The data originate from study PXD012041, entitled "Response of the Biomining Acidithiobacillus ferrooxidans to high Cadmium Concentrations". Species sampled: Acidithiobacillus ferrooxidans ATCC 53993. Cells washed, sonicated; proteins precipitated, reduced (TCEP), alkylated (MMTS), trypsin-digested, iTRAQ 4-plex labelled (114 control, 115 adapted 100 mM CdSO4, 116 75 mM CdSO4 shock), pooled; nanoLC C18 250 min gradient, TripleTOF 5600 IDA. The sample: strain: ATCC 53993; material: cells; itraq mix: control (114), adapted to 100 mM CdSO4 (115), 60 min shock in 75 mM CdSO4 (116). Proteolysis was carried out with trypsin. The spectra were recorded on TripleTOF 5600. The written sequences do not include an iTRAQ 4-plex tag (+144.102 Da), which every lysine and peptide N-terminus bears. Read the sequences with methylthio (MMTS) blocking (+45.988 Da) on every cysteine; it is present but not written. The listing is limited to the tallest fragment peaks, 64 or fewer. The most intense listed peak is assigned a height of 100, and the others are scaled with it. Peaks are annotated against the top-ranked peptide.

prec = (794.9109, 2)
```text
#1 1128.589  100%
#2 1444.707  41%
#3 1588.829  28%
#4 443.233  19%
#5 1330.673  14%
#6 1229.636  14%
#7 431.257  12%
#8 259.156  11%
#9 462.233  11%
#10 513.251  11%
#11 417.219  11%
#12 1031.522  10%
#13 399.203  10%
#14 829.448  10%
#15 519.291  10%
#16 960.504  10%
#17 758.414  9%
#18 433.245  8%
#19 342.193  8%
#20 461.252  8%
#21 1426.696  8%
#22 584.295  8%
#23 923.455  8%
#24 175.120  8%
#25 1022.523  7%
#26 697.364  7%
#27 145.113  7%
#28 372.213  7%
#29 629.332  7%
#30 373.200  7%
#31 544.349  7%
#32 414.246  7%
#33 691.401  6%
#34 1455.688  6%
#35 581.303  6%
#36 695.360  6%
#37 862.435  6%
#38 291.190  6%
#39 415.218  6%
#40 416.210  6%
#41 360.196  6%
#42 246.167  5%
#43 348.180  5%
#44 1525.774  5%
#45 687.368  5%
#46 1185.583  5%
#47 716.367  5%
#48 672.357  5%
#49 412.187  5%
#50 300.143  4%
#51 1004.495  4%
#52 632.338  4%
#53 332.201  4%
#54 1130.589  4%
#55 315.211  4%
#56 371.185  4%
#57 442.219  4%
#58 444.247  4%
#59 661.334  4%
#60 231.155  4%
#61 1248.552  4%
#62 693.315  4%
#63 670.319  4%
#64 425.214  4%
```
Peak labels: {"175.12": "y1", "758.41": "y7", "829.45": "y8", "960.50": "y9", "1031.52": "y10", "1128.59": "y11", "1229.64": "y12", "1330.67": "y13", "259.16": "b1", "360.20": "b2", "461.25": "b3", "629.33": "b5", "342.19": "b2-H2O", "443.23": "b3-H2O", "231.16": "a1", "332.20": "a2", "433.25": "a3", "1588.83": "precursor"}
Interpretation: NTTPAMAAAALWAR
Confidence in the match: highly likely, 90%
Molecular formula: C67[13C]3H113N20[15N]O19S
Calculated mass: 1587.8313 Da
Explained intensity: 46%
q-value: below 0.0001
Organism: Acidithiobacillus ferrooxidans